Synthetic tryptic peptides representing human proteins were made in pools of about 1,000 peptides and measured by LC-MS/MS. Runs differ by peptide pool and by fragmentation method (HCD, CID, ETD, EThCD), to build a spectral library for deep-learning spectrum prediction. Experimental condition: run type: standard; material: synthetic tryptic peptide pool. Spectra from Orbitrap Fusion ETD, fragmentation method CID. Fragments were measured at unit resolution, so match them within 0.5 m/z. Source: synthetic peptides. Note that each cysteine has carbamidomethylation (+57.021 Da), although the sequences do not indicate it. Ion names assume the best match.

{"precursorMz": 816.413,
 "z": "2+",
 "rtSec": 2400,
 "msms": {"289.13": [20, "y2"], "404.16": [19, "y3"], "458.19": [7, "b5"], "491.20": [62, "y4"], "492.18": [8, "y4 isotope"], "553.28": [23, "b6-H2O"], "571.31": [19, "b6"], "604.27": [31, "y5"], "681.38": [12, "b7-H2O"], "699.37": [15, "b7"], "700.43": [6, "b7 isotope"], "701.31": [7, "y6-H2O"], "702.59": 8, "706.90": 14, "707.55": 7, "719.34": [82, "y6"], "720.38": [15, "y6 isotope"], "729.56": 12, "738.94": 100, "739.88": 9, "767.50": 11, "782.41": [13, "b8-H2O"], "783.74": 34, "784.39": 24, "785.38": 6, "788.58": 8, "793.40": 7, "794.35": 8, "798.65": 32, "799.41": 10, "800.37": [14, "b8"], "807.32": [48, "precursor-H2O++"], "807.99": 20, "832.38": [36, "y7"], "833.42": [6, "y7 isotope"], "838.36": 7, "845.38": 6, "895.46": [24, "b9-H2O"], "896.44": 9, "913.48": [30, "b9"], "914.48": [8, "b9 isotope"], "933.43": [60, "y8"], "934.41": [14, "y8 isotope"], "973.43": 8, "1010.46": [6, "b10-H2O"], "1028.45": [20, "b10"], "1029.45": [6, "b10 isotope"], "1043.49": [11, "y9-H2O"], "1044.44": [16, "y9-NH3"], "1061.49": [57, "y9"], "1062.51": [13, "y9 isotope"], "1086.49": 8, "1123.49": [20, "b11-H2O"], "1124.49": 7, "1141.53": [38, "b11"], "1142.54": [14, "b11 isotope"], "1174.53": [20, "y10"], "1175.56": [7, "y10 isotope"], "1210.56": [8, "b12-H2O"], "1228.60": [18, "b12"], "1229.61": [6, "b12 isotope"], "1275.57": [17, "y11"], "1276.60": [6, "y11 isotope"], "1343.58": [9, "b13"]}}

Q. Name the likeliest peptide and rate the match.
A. GVAETLQTLDLSDNR (confidence 99%)